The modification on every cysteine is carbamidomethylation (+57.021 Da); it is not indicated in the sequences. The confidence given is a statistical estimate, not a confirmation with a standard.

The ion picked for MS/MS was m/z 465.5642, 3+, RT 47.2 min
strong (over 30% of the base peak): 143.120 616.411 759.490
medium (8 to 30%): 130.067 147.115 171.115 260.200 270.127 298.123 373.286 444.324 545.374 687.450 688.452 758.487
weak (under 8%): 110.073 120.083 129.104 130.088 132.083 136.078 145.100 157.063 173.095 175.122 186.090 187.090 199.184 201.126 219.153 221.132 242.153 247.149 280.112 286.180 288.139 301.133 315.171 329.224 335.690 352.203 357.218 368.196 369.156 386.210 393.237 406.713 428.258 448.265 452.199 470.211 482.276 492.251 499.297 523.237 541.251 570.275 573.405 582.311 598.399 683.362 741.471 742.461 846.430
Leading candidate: TFYHYLMTYR, probability 0.90
Chemical formula: C67H91N15O16S
Monoisotopic mass: 1393.6489 Da
Bonds covered: 5 of 9
Taxon: Brochothrix thermosphacta
Precursor neutral mass: 1393.671 Da
Fragment assignments: 175.122 [y1]; 570.275 [y4]; 683.362 [y5]; 846.430 [y6]; 492.251 [y7^2+]; 221.132 [a2]; 110.073 [immonium H]; 120.083 [immonium F]; 136.078 [immonium Y]

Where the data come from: Sample conditions: material: bacterial cells; medium: meat simulation medium; time: exponential growth phase. Digestion enzyme: trypsin. Peptides were fragmented with HCD and the spectra were recorded on Q Exactive HF-X.